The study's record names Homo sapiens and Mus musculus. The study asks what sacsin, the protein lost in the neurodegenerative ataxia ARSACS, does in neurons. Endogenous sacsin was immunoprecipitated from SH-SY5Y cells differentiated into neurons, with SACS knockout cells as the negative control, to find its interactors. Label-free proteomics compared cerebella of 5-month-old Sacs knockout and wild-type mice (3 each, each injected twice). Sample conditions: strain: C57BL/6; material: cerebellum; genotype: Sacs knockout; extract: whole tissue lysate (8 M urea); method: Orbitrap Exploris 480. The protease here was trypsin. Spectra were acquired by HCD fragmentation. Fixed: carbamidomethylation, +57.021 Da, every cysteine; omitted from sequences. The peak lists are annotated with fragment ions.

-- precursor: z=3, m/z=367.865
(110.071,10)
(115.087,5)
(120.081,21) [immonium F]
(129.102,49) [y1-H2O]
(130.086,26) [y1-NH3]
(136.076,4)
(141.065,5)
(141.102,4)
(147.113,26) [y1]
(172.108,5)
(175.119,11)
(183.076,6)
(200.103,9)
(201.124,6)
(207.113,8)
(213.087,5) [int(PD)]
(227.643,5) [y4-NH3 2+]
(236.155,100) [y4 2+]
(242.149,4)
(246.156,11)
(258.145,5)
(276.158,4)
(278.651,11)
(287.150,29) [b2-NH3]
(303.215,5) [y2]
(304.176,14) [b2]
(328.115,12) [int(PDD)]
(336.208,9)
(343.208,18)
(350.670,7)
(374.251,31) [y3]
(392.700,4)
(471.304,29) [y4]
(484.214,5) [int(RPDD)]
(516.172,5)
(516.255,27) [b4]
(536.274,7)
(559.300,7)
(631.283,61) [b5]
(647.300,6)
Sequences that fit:
1. FRPDDPARK (prob. 99%)
Modifications: none | Chemical formula: C48H76N16O14 | Calculated monoisotopic mass: 1100.5727 Da | Bonds covered: 6 of 8 | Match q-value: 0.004 | Neutral mass: 1100.573 Da | Cleavage: one end was not made by the enzyme